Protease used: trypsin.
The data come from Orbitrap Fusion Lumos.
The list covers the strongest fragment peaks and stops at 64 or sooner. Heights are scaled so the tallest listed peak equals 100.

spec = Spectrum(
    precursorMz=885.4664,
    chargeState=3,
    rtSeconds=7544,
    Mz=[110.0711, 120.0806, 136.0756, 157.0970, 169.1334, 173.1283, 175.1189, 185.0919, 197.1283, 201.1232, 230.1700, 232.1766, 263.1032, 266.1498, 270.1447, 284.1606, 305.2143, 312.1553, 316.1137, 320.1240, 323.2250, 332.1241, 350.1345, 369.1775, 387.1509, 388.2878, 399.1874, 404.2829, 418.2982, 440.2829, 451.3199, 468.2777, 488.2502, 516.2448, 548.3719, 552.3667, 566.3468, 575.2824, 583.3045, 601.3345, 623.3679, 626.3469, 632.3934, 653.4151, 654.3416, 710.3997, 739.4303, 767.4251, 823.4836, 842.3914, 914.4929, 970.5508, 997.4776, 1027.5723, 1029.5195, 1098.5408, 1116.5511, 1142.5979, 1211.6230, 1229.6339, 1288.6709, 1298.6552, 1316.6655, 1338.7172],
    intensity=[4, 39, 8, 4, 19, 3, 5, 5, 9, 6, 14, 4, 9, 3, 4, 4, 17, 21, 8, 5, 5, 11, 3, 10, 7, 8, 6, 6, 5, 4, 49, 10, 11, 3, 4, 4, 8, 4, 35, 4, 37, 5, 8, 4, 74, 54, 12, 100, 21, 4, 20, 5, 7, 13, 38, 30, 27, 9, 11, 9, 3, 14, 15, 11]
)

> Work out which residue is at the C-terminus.
K, that is, lysine.

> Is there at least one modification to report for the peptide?
Yes, it bears a TMTpro tag on the N-terminus and a TMTpro tag on K19.

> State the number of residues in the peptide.
A total of 19 residues.

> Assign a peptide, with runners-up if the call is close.
(+304.21)-YDAIFDSLSPVDGFLSGDK(+304.21) (prob. 99%)

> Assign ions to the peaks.
451.3199	y1
566.3468	y2
623.3679	y3
710.3997	y4
823.4836	y5
970.5508	y6
1027.5723	y7
1142.5979	y8
1338.7172	y10
468.2777	b1
583.3045	b2
654.3416	b3
767.4251	b4
914.4929	b5
1029.5195	b6
1116.5511	b7
1229.6339	b8
1316.6655	b9
1098.5408	b7-H2O
1211.6230	b8-H2O
1298.6552	b9-H2O
440.2829	a1
626.3469	a3
739.4303	a4
1288.6709	a9
157.0970	int. SP-CO
169.1334	int. PV-CO
173.1283	int. SL-CO
185.0919	int. SP
197.1283	int. PV
201.1232	int. SL
263.1032	int. FD
266.1498	int. SPV-H2O
284.1606	int. SPV
312.1553	int. PVD
320.1240	int. DGF
332.1241	int. FDS-H2O
350.1345	int. FDS
369.1775	int. PVDG
399.1874	int. SPVD
516.2448	int. PVDGF
120.0806	imm. F
136.0756	imm. Y
305.2143	cleaved tag